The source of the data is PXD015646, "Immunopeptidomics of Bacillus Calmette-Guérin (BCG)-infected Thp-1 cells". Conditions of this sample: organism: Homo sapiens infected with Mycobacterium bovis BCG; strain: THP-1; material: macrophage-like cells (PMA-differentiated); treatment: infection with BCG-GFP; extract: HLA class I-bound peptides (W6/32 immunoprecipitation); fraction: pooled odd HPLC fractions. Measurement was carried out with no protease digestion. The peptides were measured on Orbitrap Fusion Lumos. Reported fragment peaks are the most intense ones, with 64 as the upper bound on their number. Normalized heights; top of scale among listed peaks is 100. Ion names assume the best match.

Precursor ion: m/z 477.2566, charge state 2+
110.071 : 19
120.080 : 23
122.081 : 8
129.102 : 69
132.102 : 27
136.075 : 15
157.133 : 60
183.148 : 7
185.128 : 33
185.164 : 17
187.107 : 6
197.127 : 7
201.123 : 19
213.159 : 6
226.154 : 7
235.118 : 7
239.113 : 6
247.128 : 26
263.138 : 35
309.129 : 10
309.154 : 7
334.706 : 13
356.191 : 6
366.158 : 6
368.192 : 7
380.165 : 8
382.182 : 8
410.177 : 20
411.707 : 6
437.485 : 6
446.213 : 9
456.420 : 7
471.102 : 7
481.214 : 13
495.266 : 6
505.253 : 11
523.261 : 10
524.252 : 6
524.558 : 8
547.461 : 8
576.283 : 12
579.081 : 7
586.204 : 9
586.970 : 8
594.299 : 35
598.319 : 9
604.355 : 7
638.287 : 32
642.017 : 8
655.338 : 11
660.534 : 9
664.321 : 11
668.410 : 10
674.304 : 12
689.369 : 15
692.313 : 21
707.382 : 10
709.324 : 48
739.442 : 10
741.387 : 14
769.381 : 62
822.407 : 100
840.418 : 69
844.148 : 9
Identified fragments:
ion	m/z
y1	132.10
y2	247.13
y5	598.32
y6	655.34
y7	769.38
y8	840.42
b2	185.13
b4	356.19
b6	594.30
b7	707.38
b8	822.41
b8^2	411.71
b6-H2O	576.28
b7-H2O	689.37
a2	157.13
int HT	239.11
int NGH	309.13
int ANGH	380.17
int NGHT	410.18
Imm-H	110.07
Suggested sequence: LANGHTLDL (prob. 99%)
Elemental formula: C41H68N12O14; Monoisotopic mass: 952.4978 Da; Error: +0.9 ppm; Share of listed intensity explained: 49%; Bond coverage: 7 of 8; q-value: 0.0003; Protein match: Basement membrane-specific heparan sulfate proteoglycan core protein (HSPG2, P98160); Neutral mass: 952.499 Da; Residues whose order the peaks leave open: H5-T6